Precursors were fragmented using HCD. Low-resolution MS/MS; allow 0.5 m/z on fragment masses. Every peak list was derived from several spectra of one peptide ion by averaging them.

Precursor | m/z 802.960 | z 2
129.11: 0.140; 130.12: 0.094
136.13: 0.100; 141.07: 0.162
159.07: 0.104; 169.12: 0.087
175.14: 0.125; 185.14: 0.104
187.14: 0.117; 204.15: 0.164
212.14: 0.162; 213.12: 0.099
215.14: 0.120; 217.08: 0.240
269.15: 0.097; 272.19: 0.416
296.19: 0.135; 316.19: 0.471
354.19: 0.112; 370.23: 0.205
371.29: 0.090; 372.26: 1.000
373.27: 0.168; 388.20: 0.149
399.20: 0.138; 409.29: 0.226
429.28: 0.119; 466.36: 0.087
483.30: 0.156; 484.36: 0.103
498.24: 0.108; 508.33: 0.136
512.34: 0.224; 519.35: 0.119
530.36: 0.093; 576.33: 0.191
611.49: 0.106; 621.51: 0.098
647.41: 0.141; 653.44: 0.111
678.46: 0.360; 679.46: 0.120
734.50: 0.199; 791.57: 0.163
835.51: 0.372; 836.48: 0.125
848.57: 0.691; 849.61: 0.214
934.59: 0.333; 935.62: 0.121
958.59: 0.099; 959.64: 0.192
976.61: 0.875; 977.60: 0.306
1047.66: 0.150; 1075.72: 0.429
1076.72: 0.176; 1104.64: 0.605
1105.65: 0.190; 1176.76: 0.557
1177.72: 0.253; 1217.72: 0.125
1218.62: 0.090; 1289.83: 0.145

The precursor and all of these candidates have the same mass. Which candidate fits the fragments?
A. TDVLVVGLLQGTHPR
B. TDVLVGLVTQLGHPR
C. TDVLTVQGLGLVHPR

C = TDVLTVQGLGLVHPR. Matched b and y fragment ions: 8 for A, 9 for B and 16 for C.

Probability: 0.99
Fragment assignments: y1 175.14 | y2 272.19 | y3 409.29 | y4 508.33 | y5 621.51 | y6 678.46 | y7 791.57 | y8 848.57 | y9 976.61 | y10 1075.72 | y11 1176.76 | y12 1289.83 | b2 217.08 | b3 316.19 | b4 429.28 | b5 530.36 | y9-17 959.64 | b5-18 512.34 | b6-18 611.49 | y6 M+1 679.46 | y8 M+1 849.61 | y9 M+1 977.60 | y10 M+1 1076.72 | y11 M+1 1177.72